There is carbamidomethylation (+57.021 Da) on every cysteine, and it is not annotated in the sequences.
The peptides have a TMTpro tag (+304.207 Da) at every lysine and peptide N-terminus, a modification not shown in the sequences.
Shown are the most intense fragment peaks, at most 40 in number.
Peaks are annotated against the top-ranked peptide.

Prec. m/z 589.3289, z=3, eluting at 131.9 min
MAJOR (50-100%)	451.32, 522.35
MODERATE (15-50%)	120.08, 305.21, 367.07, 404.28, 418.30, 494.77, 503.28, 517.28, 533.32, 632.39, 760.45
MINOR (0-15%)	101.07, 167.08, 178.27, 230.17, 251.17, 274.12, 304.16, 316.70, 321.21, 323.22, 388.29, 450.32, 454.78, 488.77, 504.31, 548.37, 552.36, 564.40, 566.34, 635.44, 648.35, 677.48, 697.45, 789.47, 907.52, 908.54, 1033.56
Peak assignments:
y1 +K: 451.32
y2 +A: 522.35
y3 +L: 635.44
b1 +L: 418.30
b2 +D: 533.32
b3 +V: 632.39
b4 +Q: 760.45
b5 +F: 907.52
y6-H3PO4: 908.54
y6-H3PO4++: 454.78
b7-H3PO4: 1033.56
Imm-Q: 101.07
Imm-F: 120.08
whole tag: 305.21
Peptide matches: {"LDVQFS(+79.97)GLAK": "very strong, 99%"}
PTMs: phosphorylation on S6
Molecular formula: C65[13C]14H131N14[15N]4O24P
Calculated monoisotopic mass: 1764.9672 Da
Bond coverage: 8 of 9
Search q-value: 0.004
Measured neutral mass: 1764.965 Da

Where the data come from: Experimental condition: fraction: 6. Protease used: trypsin. Fragmentation used: HCD.